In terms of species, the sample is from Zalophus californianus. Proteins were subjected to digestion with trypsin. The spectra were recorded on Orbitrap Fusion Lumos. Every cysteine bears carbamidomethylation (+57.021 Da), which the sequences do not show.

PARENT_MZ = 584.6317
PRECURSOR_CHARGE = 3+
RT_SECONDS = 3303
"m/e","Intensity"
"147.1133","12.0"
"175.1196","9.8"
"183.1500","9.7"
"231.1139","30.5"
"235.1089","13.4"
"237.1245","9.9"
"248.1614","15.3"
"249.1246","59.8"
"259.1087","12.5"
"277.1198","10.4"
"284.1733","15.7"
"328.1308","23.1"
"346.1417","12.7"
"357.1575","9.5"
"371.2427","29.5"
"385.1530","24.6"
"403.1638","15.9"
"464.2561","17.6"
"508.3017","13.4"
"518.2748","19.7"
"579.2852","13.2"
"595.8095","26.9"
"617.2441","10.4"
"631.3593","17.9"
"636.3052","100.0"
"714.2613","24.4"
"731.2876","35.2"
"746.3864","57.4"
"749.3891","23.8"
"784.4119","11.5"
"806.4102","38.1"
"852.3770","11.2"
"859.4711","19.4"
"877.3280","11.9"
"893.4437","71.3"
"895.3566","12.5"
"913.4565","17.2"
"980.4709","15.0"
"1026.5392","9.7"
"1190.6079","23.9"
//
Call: KTYGEFLEEFHPVR
Reliability: 90%
Chemical formula: C82H118N20O23
Calculated monoisotopic mass: 1750.8679 Da
Error: +3.1 ppm
Matched intensity: 11%
Bonds covered: 7 of 13
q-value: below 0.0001
Organism: Zalophus californianus
Peak assignments: {"y1": 175.1196, "y3": 371.2427, "y4": 508.3017, "b5": 579.2852, "y6": 784.4119, "y7": 913.4565, "y8": 1026.5392}
Apparently also in the isolation window: KDDEENYLDLFSHK, 3+, precursor 584.95. Ions: y1 147.1133, y2 284.1733, y4 518.2748, b5 617.2441, y5 631.3593, b6 731.2876, y6 746.3864, y7 859.4711